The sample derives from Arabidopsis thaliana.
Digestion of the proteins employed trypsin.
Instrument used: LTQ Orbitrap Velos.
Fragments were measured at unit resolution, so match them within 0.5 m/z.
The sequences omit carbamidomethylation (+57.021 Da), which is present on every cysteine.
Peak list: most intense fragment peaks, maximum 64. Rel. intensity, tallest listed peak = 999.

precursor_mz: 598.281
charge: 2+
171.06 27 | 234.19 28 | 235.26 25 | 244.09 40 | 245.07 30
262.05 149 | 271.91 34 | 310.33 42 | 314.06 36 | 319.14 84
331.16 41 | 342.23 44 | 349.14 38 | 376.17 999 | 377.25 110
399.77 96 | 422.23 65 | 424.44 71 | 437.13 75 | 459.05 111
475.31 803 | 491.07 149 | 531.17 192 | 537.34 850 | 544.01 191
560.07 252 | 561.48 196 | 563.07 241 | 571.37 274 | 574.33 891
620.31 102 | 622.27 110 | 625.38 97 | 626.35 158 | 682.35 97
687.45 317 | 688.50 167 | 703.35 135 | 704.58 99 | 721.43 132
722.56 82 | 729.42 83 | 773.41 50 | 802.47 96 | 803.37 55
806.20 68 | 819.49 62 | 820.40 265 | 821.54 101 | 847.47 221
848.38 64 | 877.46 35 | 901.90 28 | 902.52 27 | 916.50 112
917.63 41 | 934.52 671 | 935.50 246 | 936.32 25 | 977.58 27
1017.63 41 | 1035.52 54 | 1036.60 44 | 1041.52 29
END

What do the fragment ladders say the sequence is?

The uncharged mass of the precursor at m/z 598.281 (2+) is 1194.547 Da.

The y ladder begins at 19.018 (water plus a proton) and is read from the C-terminus:
y? 319.14: +300.12 = maybe H + Y, or N + W; order not shown
y? 376.17: +57.03 = G
y? 475.31: +99.14 = V
y? 574.33: +99.02 = V
y? 687.45: +113.12 = L/I
y? 847.47: +160.02 = C(+57.02)
y? 934.52: +87.05 = S
y? 1035.52: +101.00 = T
What remains between the final y ion and the whole peptide (MH+)? 160.03 = C(+57.02)

b fragments, read from the N-terminus, starting with one proton (1.007):
b? 349.14: +348.13 = a gap, not read here
b? 622.27: +273.13 = maybe C(+57.02) + L/I, or S + W; order not shown
b? 721.43: +99.16 = V
b? 820.40: +98.97 = V
b? 877.46: +57.06 = G
Last b ion to whole peptide (MH+, less water): 300.08 = maybe H + Y, or N + W; order not shown

Sequence with mass gaps: CTSCLVVG[300.12 Da]. I and L are not distinguished.

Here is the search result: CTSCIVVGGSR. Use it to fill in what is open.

- GSR: calculated 300.155, observed 300.12
Total: 1194.549 Da calculated, 1194.547 Da from the precursor.

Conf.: firm
What each peak is: 234.19 = a2, 262.05 = b2 or y2, 319.14 = y3, 331.16 = b3-H2O, 349.14 = b3, 376.17 = y4, 377.25 = y4 M+1, 424.44 = y8 2+, 475.31 = y5, 491.07 = b4-H2O, 574.33 = y6, 622.27 = b5, 687.45 = y7, 688.50 = y7 M+1, 703.35 = b6-H2O, 721.43 = b6, 802.47 = b7-H2O, 803.37 = b7-H2O M+1, 820.40 = b7, 821.54 = b7 M+1, 847.47 = y8, 848.38 = y8 M+1, 877.46 = b8, 916.50 = y9-H2O or b9-H2O, 934.52 = y9, 935.50 = y9 M+1, 1017.63 = y10-H2O, 1035.52 = y10, 1036.60 = y10 M+1